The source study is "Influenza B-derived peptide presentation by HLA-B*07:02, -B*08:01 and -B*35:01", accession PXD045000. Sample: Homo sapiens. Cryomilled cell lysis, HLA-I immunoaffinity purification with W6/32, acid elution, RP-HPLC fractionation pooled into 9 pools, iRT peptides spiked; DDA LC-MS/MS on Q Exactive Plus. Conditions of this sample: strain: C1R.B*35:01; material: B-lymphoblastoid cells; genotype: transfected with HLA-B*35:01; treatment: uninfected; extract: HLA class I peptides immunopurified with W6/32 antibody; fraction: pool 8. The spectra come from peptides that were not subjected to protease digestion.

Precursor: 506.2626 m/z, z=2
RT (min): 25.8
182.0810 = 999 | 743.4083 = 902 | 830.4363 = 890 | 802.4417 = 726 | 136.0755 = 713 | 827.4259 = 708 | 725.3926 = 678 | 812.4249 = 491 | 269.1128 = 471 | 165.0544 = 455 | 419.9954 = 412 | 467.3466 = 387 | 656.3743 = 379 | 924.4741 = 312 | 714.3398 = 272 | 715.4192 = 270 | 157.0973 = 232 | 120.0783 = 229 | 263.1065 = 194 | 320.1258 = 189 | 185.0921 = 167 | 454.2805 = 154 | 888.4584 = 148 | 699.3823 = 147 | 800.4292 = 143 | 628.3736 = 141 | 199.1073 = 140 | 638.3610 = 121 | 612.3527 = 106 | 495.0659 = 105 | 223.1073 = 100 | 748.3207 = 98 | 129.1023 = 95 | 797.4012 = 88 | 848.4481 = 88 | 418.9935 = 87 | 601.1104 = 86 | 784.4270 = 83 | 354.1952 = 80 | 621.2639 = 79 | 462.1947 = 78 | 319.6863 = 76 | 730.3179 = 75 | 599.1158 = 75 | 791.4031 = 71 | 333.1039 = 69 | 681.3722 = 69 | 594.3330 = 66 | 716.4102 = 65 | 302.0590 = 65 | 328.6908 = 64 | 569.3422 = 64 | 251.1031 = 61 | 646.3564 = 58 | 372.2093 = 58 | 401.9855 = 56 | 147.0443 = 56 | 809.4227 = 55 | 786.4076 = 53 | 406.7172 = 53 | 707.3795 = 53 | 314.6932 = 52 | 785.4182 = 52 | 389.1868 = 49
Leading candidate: SPLRTTSSY
Confidence: almost certain, 99%
Mods: none
Precursor error: +7.3 ppm
Explained intensity: 64%
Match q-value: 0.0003
Measured neutral mass: 1010.511 Da
Order not shown by the fragments: none
Peak assignments: 136.08 imm. Y, 157.10 a2, 182.08 y1, 185.09 b2, 251.10 y2-H2O, 269.11 y2, 319.69 b6-H2O^2+, 328.69 b6^2+, 372.21 b7^2+, 406.72 b8-H2O^2+, 454.28 b4, 569.34 internal PLRTT, 628.37 a6, 638.36 b6-H2O, 656.37 b6, 714.34 y6, 725.39 b7-H2O, 743.41 b7, 802.44 a8, 809.42 y7-H2O, 812.42 b8-H2O, 827.43 y7, 830.44 b8, 924.47 y8